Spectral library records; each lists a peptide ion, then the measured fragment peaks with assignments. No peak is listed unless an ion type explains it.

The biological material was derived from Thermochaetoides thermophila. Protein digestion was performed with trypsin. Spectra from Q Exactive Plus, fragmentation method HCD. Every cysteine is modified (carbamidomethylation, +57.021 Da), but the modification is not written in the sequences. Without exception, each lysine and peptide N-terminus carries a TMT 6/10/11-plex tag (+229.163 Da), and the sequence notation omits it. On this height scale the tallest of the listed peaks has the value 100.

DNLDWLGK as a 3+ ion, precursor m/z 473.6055
159.0912 : 39% immonium W,
230.1695 : 8% whole tag,
274.1186 : 1% internal-DW-CO,
302.1118 : 1% internal-DW,
345.1961 : 3% b(1),
358.2201 : 1% y(4)-NH3(2+),
376.2745 : 12% y(1),
431.2448 : 2% a(2),
433.2958 : 100% y(2),
459.2391 : 16% b(2),
544.3279 : 5% a(3),
546.3801 : 21% y(3),
572.3226 : 11% b(3),
670.3225 : 2% b(4)-NH3,
687.3495 : 92% b(4),
732.4584 : 4% y(4),
845.4339 : 8% a(5),
873.4290 : 19% b(5)
Conf.: 0.99

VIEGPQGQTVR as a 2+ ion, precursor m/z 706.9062
175.1186 : 44% y(1),
230.1695 : 100% whole tag,
301.2428 : 38% a(1),
329.2375 : 68% b(1),
442.3209 : 30% b(2),
512.2454 : 40% internal-PQGQT,
571.3651 : 41% b(3),
785.4280 : 17% y(7),
842.4460 : 80% y(8),
853.4962 : 18% b(6),
971.4875 : 56% y(9),
1084.5712 : 94% y(10)
Conf.: 0.99

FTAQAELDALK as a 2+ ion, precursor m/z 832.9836
120.0804 : 6% immonium F,
230.1697 : 100% whole tag,
349.2431 : 16% a(1),
376.2748 : 69% y(1),
377.2375 : 35% b(1),
450.2907 : 8% a(2),
478.2845 : 28% b(2),
489.3589 : 24% y(2),
521.3287 : 7% a(3),
549.3224 : 30% b(3),
560.3961 : 88% y(3),
649.3870 : 9% a(4),
675.4241 : 25% y(4),
677.3800 : 39% b(4),
748.4177 : 24% b(5),
788.5084 : 25% y(5),
823.9789 : 21% p-H2O(2+),
824.4772 : 40% p-NH3(2+),
849.4691 : 6% a(6),
877.4612 : 37% b(6),
917.5496 : 20% y(6),
988.5844 : 35% y(7),
1099.6237 : 7% y(8)-NH3,
1105.5709 : 72% b(8),
1116.6451 : 18% y(8),
1176.6077 : 26% b(9),
1187.6827 : 20% y(9),
1288.7275 : 27% y(10)
Conf.: 0.99

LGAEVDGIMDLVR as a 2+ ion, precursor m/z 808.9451
158.0919 : 3% y(1)-NH3,
175.1185 : 35% y(1),
230.1695 : 54% whole tag,
247.0739 : 3% internal-MD,
257.1599 : 7% y(2)-NH3,
274.1866 : 4% y(2),
315.2583 : 20% a(1),
343.2531 : 25% b(1),
360.1558 : 4% internal-IMD,
387.2700 : 60% y(3),
400.2746 : 11% b(2),
417.1786 : 4% internal-DGIM,
443.3167 : 6% a(3),
471.3109 : 11% b(3),
485.2711 : 3% y(4)-NH3,
502.2979 : 3% y(4),
572.3575 : 6% a(4),
600.3540 : 30% b(4),
633.3423 : 4% y(5),
671.4266 : 4% a(5),
699.4222 : 16% b(5),
799.9368 : 9% p-H2O(2+),
803.4430 : 100% y(7),
814.4490 : 64% b(6),
871.4700 : 36% b(7),
901.4413 : 3% y(8)-NH3,
918.4697 : 12% y(8),
956.5607 : 13% a(8),
984.5550 : 20% b(8),
1017.5351 : 17% y(9),
1115.5918 : 8% b(9),
1146.5822 : 11% y(10),
1217.6174 : 9% y(11),
1230.6210 : 60% b(10),
1274.6382 : 44% y(12),
1343.7070 : 11% b(11),
1442.7751 : 5% b(12),
1443.7729 : 7% b(12) isotope
Conf.: 0.99

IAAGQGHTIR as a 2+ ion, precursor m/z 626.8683
110.0706 : 29% immonium H,
175.1186 : 76% y(1),
230.1698 : 100% whole tag,
315.2577 : 26% a(1),
343.2528 : 17% b(1),
414.2894 : 15% b(2),
483.2705 : 20% b(8)(2+),
485.3286 : 13% b(3),
618.3573 : 29% p-NH3(2+),
670.4083 : 15% b(5),
711.3893 : 25% y(6),
727.4231 : 26% b(6),
768.4067 : 19% y(7),
839.4459 : 34% y(8),
910.4835 : 71% y(9)
Conf.: 0.99